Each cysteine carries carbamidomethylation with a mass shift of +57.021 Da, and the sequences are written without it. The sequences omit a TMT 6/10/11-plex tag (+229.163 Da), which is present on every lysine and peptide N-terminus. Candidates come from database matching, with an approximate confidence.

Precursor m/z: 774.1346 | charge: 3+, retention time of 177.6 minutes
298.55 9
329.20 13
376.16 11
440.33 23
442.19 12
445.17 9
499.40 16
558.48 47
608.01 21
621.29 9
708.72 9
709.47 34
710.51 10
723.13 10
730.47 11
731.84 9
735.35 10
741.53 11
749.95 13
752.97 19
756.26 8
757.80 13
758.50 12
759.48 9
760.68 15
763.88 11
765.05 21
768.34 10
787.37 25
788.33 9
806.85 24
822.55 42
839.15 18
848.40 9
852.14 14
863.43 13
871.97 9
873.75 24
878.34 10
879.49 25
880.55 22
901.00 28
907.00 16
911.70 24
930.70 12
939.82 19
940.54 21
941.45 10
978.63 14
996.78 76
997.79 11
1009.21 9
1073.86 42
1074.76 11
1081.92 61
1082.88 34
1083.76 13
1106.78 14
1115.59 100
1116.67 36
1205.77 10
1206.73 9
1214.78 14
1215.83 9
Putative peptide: VLGPLIGVQVPEEKVER (confident)
Precursor error: -4.8 ppm; Bond coverage: 11 of 16; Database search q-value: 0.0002; Protein: Glutathione S-transferase theta-2 (Gstt2, P30713); Protein positions: 118-134; Observed mass: 2319.382 Da
Fragment ions:
1115.59  y7
558.48  y7++
1214.78  y8
608.01  y8++
749.95  y11++
911.70  y14++
940.54  y15++
996.78  y16++
329.20  b1
499.40  b3
709.47  b5
822.55  b6
879.49  b7
978.63  b8
1106.78  b9
1205.77  b10
1009.21  b15++
1073.86  b16++
768.34  precursor-H2O+++
710.51  b5 iso1
1116.67  y7 iso1
1206.73  b10 iso1
1215.83  y8 iso1

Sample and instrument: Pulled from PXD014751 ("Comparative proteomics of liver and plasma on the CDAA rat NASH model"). The biological source of the sample is Rattus norvegicus. The sample: strain: Han Wistar (RjHan:WI); time: 12 weeks on diet; diet: CDAA and CSAA animals mixed in one TMT plex. The peptides come from proteins digested with trypsin. Run on Orbitrap Fusion Lumos, fragmented with CID. Fragments were measured at unit resolution, so match them within 0.5 m/z.